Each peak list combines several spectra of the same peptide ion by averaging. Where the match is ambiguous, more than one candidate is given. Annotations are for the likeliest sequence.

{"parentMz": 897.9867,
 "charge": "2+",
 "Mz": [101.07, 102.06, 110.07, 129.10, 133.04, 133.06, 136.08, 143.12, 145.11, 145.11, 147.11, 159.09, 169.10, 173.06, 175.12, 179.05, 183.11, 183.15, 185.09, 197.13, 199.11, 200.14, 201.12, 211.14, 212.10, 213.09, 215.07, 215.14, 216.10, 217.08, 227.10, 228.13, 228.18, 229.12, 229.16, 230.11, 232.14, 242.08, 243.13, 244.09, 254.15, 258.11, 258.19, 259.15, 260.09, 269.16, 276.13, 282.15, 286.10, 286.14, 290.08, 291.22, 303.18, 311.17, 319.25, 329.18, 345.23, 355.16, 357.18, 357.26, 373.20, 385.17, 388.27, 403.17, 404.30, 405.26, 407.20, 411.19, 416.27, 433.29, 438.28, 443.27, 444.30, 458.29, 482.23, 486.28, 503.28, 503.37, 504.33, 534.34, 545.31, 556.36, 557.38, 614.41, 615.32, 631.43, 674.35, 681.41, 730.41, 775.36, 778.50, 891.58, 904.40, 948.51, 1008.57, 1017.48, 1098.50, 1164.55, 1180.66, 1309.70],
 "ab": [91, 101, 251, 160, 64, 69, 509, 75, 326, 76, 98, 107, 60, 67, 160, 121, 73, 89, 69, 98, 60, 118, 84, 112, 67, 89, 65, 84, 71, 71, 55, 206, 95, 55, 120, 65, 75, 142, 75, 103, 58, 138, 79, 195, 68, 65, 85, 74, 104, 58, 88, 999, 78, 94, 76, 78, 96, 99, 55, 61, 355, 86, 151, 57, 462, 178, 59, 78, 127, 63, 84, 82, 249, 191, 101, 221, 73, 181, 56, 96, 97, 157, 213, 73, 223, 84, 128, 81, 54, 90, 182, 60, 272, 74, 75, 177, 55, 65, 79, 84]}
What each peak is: 291.22 y1 +K(itraq4), 404.30 y2 +I, 503.37 y3 +V, 631.43 y4 +Q, 778.50 y5 +F, 891.58 y6 +I, 1180.66 y8 +C(cam)E, 1309.70 y9 +E, 259.15 b1 +(itraq4)-N, 373.20 b2 +N, 486.28 b3 +I, 615.32 b4 +E, 775.36 b5 +C(cam), 904.40 b6 +E, 1017.48 b7 +I, 1164.55 b8 +F, 614.41 y4-NH3, 458.29 a3, 357.18 int NIE, 403.17 int IEC(cam), 101.07 imm Q, 102.06 imm E, 133.04 imm C(cam), 145.11 tag ion
Interpretation: (itraq4)-NNIEC(cam)EIFQVIK(itraq4)
P(correct): 99%
Could also be: none in contention
Modified residues: an iTRAQ 4-plex tag on the N-terminus, carbamidomethylation on C5 and an iTRAQ 4-plex tag on K12; Chemical formula: C74[13C]6H131N19[15N]2O23S; Matched intensity: 38%; Protein match: Adenylate kinase isoenzyme 6 homolog (PFA_0530c, Q8I236); Taxon: Plasmodium falciparum; Order not shown by the fragments: none

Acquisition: Sample from Plasmodium falciparum. MS/MS fragmentation: HCD.